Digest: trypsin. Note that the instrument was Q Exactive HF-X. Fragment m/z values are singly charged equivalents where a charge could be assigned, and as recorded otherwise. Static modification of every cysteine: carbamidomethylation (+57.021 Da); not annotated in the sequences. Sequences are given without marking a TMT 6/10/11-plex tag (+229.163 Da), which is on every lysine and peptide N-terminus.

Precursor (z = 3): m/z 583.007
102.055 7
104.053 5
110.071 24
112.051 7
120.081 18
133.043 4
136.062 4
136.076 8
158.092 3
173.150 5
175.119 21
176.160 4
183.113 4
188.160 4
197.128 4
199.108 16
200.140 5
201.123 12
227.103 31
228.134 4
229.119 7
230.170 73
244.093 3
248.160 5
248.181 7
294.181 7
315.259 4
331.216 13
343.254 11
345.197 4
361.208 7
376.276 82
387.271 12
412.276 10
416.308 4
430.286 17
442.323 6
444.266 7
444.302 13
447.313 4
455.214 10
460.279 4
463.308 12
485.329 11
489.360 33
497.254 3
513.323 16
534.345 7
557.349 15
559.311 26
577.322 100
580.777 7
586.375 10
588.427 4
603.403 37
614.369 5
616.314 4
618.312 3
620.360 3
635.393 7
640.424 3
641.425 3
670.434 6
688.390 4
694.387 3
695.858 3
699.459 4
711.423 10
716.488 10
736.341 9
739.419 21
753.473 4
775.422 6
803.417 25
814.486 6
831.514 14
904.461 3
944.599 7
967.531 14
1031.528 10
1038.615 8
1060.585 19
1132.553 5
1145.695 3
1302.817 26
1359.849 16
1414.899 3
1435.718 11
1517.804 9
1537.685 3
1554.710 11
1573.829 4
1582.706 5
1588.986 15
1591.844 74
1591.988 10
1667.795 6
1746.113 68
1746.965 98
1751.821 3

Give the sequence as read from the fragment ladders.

Given a precursor m/z of 583.007 and a charge of 3+, the neutral mass equals 1745.999 Da.

y series, read from the C-terminus, beginning at water plus a proton (19.018):
y1 376.276: +357.258 = K(+229.16)
y2 489.360: +113.084 = L/I
y3 603.403: +114.043 = N
y4 716.488: +113.085 = L/I
y5 831.514: +115.026 = D
y6 944.599: +113.085 = L/I
Delta (MH+ - last y): 802.41 = a stretch that the mass alone does not identify

The b series goes from the N-terminus, and its starting value is a proton (1.007):
b1 343.254: +342.247 = L/I with the terminal +229.16
b2 430.286: +87.032 = S
b3 577.322: +147.036 = M(+15.99)
b5 803.417: +226.095 = a gap that may be E + P (this step gives no order)
b7 1031.528: +228.111 = a gap that may be D + L/I, or E + V, or M + P (this step gives no order)

Result: LSM(+15.99){226.095}LDLNLK, incomplete where a mass is shown. Any L could be I.

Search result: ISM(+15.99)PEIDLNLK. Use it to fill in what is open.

The gap of 226.095 is PE, calculated 226.095.
Its calculated mass is 1746.000 Da, and the precursor gives 1745.999.

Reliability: 99%
Identified fragments: y1 = 376.276, y2 = 489.360, y3 = 603.403, y4 = 716.488, y5 = 831.514, y6 = 944.599, b1 = 343.254, b2 = 430.286, b3 = 577.322, b5 = 803.417, b7 = 1031.528, y3-NH3 = 586.375, y4-NH3 = 699.459, y5-NH3 = 814.486, b2-H2O = 412.276, b3-CH4SO = 513.323, b3-H2O = 559.311, b5-CH4SO = 739.419, b7-CH4SO = 967.531, a1 = 315.259, a5 = 775.422, internal PEID = 455.214, Imm-E = 102.055, Imm-M = 104.053, tag ion = 230.170